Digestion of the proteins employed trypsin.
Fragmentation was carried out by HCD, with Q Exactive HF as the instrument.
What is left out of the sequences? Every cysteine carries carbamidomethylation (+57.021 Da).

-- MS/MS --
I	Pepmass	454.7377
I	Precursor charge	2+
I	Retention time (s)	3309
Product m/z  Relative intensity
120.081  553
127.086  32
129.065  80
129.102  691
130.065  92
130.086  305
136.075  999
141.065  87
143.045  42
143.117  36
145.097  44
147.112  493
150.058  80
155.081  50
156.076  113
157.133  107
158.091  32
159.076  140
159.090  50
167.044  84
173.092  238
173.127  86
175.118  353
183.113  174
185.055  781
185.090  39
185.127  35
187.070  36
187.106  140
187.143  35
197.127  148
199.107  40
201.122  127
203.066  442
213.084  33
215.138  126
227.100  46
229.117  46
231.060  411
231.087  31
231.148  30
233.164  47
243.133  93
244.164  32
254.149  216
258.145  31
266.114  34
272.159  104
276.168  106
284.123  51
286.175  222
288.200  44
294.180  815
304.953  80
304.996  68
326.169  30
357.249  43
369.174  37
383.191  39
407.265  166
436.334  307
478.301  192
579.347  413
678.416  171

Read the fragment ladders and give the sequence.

Converting the precursor at m/z 454.7377 (2+) to neutral mass gives 907.461 Da.

Take water plus a proton (19.018) as the start and read the y series from the C-terminus:
y1 147.112: +128.094 = K
y2 294.180: +147.068 = F
y3 407.265: +113.085 = L/I
y4 478.301: +71.036 = A
y5 579.347: +101.046 = T
y6 678.416: +99.069 = V
How far from the last y ion to MH+? 230.05 = perhaps D + D

Result: (230.05 Da)VTALFK, incomplete where a mass is shown. L is written for L/I.

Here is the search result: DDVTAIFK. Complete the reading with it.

230.05 = DD (calculated 230.054)
Total: 907.465 Da calculated, 907.461 Da from the precursor.

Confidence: high
Fragment assignments:
y1 147.11
y2 294.18
y3 407.27
y4 478.30
y5 579.35
y6 678.42
b2 231.06
y1-H2O 129.10
y1-NH3 130.09
y2-H2O 276.17
a2 203.07
internal-VTA-H2O 254.15
internal-VTA 272.16
internal-TAI 286.18
imm(F) 120.08